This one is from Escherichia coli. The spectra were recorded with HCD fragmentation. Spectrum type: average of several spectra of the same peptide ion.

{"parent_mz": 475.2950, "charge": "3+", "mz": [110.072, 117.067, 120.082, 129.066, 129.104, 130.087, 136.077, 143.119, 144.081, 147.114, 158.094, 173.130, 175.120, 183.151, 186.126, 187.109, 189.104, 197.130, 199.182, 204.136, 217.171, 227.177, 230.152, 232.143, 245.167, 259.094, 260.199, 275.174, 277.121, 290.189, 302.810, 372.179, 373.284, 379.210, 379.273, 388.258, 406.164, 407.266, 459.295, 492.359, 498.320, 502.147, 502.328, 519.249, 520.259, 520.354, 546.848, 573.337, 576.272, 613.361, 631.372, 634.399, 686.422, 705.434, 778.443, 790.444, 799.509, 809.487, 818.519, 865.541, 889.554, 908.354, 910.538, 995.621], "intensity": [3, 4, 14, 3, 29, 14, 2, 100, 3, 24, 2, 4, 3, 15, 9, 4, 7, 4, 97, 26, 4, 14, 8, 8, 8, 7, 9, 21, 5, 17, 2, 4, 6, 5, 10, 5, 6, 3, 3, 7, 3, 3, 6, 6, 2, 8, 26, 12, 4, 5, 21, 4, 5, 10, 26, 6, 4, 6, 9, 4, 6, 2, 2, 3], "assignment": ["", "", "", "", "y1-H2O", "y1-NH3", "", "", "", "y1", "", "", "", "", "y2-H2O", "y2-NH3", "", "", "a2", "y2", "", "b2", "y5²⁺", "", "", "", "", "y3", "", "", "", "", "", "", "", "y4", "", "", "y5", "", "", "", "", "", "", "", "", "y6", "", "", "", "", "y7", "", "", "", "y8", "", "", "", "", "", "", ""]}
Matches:
  LIPLM[+57.0215]ILNALAGK 90%
  [+57.0215]-LIPLMILNALAGK 10%
PTMs: carbamidomethylation on M5
Calculated mass: 1422.8632 Da
Share of listed intensity explained: 39%
From protein: dTDP-glucose 4,6-dehydratase 2 (rffG, P27830)
Protein positions: 200-212